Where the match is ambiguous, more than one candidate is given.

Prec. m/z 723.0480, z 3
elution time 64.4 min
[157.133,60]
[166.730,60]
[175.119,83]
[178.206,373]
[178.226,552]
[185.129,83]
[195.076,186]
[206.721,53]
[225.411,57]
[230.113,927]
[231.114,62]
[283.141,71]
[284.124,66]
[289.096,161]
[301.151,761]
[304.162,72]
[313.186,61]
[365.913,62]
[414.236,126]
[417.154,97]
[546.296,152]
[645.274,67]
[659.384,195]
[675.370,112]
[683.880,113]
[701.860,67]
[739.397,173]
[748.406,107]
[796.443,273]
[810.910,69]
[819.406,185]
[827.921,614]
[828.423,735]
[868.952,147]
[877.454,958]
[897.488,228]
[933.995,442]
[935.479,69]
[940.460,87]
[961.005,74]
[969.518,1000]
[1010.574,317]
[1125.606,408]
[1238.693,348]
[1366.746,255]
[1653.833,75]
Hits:
#1 TQAIVC[+57.0215]QQLDLTHLK[+114.0429]ER	confident
Formula: C91H155N29O30S
Calculated monoisotopic mass: 2166.1215 Da
Explained intensity: 82%
Precursor neutral mass: 2166.122 Da
Marked peaks: 175.119 -> y1, 304.162 -> y2, 546.296 -> y3, 659.384 -> y4, 796.443 -> y5, 897.488 -> y6, 1010.574 -> y7, 1125.606 -> y8, 1238.693 -> y9, 1366.746 -> y10, 683.880 -> y10(2+), 827.921 -> y12(2+), 877.454 -> y13(2+), 933.995 -> y14(2+), 969.518 -> y15(2+), 230.113 -> b2, 301.151 -> b3, 414.236 -> b4, 675.370 -> y10-NH3(2+), 739.397 -> y11-NH3(2+), 819.406 -> y12-NH3(2+), 961.005 -> y15-NH3(2+), 283.141 -> b3-H2O, 284.124 -> b3-NH3, 157.133 -> AI-CO internal, 185.129 -> AI internal, 289.096 -> C[+57.0215]Q internal, 313.186 -> QAI internal, 417.154 -> C[+57.0215]QQ internal, 231.114 -> b2 13C, 828.423 -> y12(2+) 13C

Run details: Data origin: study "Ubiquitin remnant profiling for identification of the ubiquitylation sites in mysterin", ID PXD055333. Species: Homo sapiens. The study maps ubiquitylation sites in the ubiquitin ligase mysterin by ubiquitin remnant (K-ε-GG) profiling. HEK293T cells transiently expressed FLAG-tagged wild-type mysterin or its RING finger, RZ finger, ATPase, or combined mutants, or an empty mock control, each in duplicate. Experimental condition: strain: HEK293T; material: cells; extract: K-ε-GG ubiquitin remnant peptide enrichment. The sample was digested using trypsin. Measured on Orbitrap Fusion Lumos (HCD).